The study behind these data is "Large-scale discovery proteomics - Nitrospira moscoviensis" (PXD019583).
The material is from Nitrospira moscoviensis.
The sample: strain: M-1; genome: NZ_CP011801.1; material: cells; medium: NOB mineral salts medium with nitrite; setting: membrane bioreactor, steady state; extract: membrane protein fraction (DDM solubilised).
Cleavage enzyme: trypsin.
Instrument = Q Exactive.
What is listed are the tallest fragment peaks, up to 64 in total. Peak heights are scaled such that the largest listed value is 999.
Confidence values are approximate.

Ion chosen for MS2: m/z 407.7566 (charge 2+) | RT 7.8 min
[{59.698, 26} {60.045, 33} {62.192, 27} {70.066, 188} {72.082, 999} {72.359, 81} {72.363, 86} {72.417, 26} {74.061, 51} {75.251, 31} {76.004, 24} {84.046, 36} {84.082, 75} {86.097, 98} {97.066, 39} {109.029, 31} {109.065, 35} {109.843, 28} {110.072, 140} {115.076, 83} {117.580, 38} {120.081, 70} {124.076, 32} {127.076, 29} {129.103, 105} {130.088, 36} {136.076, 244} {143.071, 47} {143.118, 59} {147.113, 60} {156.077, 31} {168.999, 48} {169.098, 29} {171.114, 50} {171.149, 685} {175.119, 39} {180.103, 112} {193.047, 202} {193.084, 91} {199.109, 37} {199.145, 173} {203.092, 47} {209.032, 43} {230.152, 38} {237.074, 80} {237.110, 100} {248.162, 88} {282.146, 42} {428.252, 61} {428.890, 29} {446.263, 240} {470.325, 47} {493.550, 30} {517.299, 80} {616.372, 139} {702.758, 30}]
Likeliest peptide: VVVAPTTK (0.99)
Molecular formula: C37H67N9O11
Mass error: +3.2 ppm
Share of listed intensity explained: 59%
Backbone bonds with an ion: 5 of 7
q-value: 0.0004
Source protein: Band 7 domain-containing protein (NITMOv2_1147, A0A0K2G9F0)
Protein positions: 57-64
Precursor neutral mass: 813.499 Da
Residues the ladder does not order: P5-T6
What each peak is:
m/z 147.113: y1
m/z 248.162: y2
m/z 446.263: y4
m/z 517.299: y5
m/z 616.372: y6
m/z 199.145: b2
m/z 129.103: y1-H2O
m/z 130.088: y1-NH3
m/z 230.152: y2-H2O
m/z 428.252: y4-H2O
m/z 171.149: a2
m/z 143.118: internal-VA-CO
m/z 169.098: internal-AP
m/z 171.114: internal-VA
m/z 199.109: internal-PT
m/z 70.066: P immonium
m/z 72.082: V immonium
m/z 74.061: T immonium
m/z 84.082: K-NH3 immonium